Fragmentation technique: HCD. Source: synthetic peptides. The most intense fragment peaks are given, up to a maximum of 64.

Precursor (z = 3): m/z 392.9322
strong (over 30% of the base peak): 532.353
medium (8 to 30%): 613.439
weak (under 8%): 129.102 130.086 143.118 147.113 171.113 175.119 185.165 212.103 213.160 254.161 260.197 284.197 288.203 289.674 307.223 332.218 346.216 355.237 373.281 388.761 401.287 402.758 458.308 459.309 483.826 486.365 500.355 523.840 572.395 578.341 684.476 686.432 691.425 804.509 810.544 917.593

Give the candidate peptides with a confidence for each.
LPRPNLLLLK
P(correct): 99%

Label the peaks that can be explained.
ion	m/z
y1+	147.113
y2+	260.197
y3+	373.281
y4+	486.365
y7+	810.544
y8++	483.826
y9++	532.353
y9+++	355.237
b5+	578.341
b5++	289.674
b6+	691.425
b6++	346.216
b7+	804.509
b7++	402.758
b8+	917.593
y1-H2O+	129.102
y1-NH3+	130.086
y9-NH3++	523.840
b3-H2O++	175.119
internal-PN	212.103
internal-PR	254.161
Probably mixed in: VALVLLR [z=2] - b2+ 171.113, b3+ 284.197, y2+ 288.203, y3+ 401.287, y4+ 500.355, y5+ 613.439, y6+ 684.476